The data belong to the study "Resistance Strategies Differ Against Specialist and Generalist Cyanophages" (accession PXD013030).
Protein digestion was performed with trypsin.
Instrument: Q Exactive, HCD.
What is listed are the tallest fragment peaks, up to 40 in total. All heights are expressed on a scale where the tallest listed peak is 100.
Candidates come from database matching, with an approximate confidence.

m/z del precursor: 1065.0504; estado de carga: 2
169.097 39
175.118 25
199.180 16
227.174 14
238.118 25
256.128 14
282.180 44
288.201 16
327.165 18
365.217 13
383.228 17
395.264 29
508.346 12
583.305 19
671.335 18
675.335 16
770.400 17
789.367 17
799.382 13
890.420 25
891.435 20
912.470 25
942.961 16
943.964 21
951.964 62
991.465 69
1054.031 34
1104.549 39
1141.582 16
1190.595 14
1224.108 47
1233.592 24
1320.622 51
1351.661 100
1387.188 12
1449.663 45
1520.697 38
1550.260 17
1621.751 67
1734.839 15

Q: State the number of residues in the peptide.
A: 19 amino acid residues.

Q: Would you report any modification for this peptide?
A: Negative.

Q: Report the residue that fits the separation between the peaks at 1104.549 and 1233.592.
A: The two peaks differ by 129.043; this matches glutamate (E), residue mass 129.043.

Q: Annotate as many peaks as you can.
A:
ion	m/z
y1	175.118
y2	288.201
y5	675.335
y6	789.367
y7	890.420
y8	991.465
y9	1104.549
y10	1233.592
y11	1320.622
y12	1449.663
y13	1520.697
y14	1621.751
y15	1734.839
y17++	951.964
b2	227.174
b4	395.264
b5	508.346
y17-H2O++	942.961
a2	199.180
internal-PA	169.097
internal-LPA	282.180
internal-PAIT	383.228
internal-PAITAE	583.305

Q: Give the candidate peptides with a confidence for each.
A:
#1 LLPAITAESEITTNEEEIR: 0.99

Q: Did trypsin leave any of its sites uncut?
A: Zero missed sites.

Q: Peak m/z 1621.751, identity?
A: Assignment for m/z 1621.751: y14, i.e. the last 14 residues (TAESEITTNEEEIR), charge 1+.

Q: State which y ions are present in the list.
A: y1, y2, y5, y6, y7, y8, y9, y10, y11, y12, y13, y14, y15 and y17.